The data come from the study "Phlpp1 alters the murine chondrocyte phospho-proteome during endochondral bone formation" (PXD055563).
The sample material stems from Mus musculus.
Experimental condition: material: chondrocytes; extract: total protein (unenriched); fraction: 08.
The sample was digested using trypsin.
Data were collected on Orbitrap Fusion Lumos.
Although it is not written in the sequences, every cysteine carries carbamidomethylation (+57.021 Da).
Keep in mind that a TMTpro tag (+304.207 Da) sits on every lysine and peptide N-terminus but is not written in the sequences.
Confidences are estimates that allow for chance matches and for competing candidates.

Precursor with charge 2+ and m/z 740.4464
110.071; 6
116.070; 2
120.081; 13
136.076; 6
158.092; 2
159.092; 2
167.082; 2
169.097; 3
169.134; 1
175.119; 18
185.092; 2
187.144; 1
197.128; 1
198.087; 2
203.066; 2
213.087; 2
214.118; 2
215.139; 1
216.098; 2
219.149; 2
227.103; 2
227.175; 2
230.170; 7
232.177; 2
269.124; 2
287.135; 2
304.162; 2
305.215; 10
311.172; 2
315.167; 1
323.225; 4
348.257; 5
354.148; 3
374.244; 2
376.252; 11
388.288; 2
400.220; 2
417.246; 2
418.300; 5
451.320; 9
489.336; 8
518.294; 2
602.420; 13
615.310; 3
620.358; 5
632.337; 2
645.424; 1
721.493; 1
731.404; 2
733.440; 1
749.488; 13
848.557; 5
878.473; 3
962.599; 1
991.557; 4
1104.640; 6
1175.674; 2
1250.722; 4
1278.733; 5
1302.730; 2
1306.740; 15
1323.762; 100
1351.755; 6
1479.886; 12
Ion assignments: 120.081 [immonium F] | 158.092 [y1-17] | 175.119 [y1] | 287.135 [y2-17] | 304.162 [y2] | 305.215 [tag ion] | 315.167 [internal VNT] | 348.257 [a1] | 374.244 [internal LLF] | 376.252 [b1] | 400.220 [y3-17] | 417.246 [y3] | 489.336 [b2] | 518.294 [y4] | 602.420 [b3] | 615.310 [y5-17] | 632.337 [y5] | 721.493 [a4] | 731.404 [y6] | 749.488 [b4] | 848.557 [b5] | 878.473 [y7] | 962.599 [b6] | 991.557 [y8] | 1104.640 [y9] | 1479.886 [precursor]
Suggested sequence: ALLFVNTLER [99%]
Elemental formula: C62[13C]7H115N15[15N]2O18
Monoisotopic mass: 1478.8782 Da
Mass error: +0.1 ppm
Explained intensity: 40%
Bonds covered: 9 of 9
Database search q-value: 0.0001
Protein: Probable ATP-dependent RNA helicase DDX56 (Ddx56, Q9D0R4)
Protein positions: 261-270